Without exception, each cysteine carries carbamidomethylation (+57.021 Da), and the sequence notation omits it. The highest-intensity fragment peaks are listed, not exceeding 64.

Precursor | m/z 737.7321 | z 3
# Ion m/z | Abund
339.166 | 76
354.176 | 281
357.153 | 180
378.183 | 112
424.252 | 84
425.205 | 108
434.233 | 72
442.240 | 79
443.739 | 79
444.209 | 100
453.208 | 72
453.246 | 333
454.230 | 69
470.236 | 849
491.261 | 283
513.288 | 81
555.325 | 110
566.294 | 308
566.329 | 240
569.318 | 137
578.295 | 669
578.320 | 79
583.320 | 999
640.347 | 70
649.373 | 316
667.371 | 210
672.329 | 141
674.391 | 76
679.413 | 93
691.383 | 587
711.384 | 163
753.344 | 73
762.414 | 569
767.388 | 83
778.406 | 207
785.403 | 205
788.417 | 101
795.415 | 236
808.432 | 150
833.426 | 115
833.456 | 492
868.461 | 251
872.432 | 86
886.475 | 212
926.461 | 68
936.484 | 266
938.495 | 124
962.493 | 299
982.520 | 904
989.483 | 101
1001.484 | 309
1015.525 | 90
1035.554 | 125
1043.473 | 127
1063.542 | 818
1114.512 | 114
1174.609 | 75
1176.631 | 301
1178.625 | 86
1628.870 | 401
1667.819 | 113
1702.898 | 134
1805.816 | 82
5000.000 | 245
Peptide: NNQLIPQQVITEAALSLCAK [0.99]
PTMs: only the fixed ones
Formula: C95H163N27O31S
Calculated monoisotopic mass: 2210.1729 Da
Mass error: +0.7 ppm
Matched intensity: 59%
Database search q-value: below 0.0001
Neutral mass: 2210.174 Da
Order not shown by the fragments: N1-Q3, P6-Q7, C18-K20
Matched peaks: 583.320 b5 | 470.236 b4 | 1063.542 y10 | 578.295 y5 | 691.383 y6 | 762.414 y7 | 833.456 y8 | 1628.870 y15 | 453.246 int PQQV | 566.294 b5-NH3 | 1176.631 y11 | 962.493 y9 | 491.261 y4 | 354.176 int PQQ | 936.484 b8 | 566.329 int PQQVI | 357.153 b3 | 808.432 b7 | 1702.898 b16-H2O | 1035.554 b9 | 378.183 y3 | 555.325 a5 | 442.240 a4 | 453.208 b4-NH3

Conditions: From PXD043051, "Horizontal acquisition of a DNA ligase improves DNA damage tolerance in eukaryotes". Source organism: Adineta vaga. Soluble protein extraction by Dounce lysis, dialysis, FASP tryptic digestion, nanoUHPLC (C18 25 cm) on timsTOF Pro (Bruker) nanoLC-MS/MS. Experimental condition: material: whole animal soluble protein extract. The peptides result from digestion with trypsin. For these measurements the instrument was timsTOF Pro.